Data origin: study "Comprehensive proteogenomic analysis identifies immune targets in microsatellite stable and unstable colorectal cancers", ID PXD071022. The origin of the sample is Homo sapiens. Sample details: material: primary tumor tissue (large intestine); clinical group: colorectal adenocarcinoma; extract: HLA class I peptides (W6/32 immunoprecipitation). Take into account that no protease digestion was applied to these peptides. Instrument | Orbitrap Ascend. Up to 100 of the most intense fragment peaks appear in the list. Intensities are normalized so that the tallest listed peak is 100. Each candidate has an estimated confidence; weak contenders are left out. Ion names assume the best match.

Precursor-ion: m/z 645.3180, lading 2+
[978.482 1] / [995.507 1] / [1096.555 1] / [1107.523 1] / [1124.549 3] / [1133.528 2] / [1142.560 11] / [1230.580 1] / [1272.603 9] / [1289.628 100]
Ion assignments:
y8+ 1133.528
b7+ 995.507
b8+ 1124.549
b7-NH3+ 978.482
b8-NH3+ 1107.523
a8+ 1096.555
p+ 1289.628
Suggested sequence: RYIYNREEF (0.90)
Formula: C59H84N16O17
Error: +1.1 ppm
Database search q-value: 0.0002
Protein match: HLA class II histocompatibility antigen, DP beta 1 chain (HLA-DPB1, P04440)
Measured neutral mass: 1288.621 Da
Stretches of unproven order: Y2-E7